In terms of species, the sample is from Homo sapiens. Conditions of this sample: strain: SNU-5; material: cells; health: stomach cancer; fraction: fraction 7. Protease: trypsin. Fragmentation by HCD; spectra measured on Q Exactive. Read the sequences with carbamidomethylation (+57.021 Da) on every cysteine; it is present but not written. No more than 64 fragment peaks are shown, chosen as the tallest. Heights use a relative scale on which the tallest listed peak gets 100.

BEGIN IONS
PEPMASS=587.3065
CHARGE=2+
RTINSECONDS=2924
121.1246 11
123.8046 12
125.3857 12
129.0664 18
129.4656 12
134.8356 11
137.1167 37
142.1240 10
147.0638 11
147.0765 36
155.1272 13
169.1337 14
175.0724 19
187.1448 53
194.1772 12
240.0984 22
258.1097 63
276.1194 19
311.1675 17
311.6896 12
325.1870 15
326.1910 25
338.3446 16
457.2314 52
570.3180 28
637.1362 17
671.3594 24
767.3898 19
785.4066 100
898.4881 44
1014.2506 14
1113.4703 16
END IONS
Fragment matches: 155.13 y1+, 326.19 y3+, 457.23 y4+, 570.32 y5+, 671.36 y6+, 785.41 y7+, 898.49 y8+, 175.07 b2+, 276.12 b3+, 137.12 y1-H2O+, 767.39 y7-H2O+, 258.11 b3-H2O+, 147.08 a2+
Suggested sequence: SSTINTIMGNK(+8.01)
Confidence: high
Chemical formula: C41[13C]6H84N12[15N]2O18S | Theoretical neutral mass: 1172.5951 Da | Cleavages seen: 8 of 10 | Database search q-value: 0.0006 | Source protein: Large subunit GTPase 1 homolog (LSG1, Q9H089) | Taxon: Homo sapiens | Order taken from the database: G9-N10